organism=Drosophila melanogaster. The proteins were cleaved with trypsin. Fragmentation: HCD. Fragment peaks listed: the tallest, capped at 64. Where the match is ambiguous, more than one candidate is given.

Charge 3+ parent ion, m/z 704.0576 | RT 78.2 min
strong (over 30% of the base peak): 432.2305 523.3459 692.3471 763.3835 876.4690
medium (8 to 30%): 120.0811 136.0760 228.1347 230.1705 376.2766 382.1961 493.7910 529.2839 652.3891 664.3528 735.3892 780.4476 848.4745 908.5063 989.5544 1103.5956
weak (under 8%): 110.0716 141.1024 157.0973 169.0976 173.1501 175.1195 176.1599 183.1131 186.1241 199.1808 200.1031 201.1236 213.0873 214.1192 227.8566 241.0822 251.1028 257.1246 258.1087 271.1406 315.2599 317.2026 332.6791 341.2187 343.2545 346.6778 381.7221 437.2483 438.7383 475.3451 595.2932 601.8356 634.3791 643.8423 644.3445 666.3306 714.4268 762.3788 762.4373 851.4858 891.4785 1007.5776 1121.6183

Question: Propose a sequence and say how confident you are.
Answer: (tmt)-SDPYAIINVGAQEFK(tmt) (0.99)

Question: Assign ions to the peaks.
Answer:
  120.0811 Imm-F
  136.0760 Imm-Y
  157.0973 int VG
  186.1241 int NV-CO
  200.1031 int AQ
  213.0873 int DP
  214.1192 int NV
  228.1347 int IN
  230.1705 cleaved tag
  257.1246 int GAQ
  258.1087 int QE
  271.1406 int NVG
  317.2026 b1
  341.2187 int IIN
  376.2766 y1
  381.7221 y4-H2O++
  432.2305 b2
  523.3459 y2
  529.2839 b3
  634.3791 y3-H2O
  652.3891 y3
  664.3528 a4
  692.3471 b4
  735.3892 a5
  762.4373 y4-H2O
  763.3835 b5
  780.4476 y4
  848.4745 a6
  851.4858 y5
  876.4690 b6
  891.4785 y6-NH3
  908.5063 y6
  989.5544 b7
  1007.5776 y7
  1103.5956 b8
  1121.6183 y8

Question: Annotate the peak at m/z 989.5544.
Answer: m/z 989.5544, ion b7, the first 7 residues (SDPYAII), charge 1+.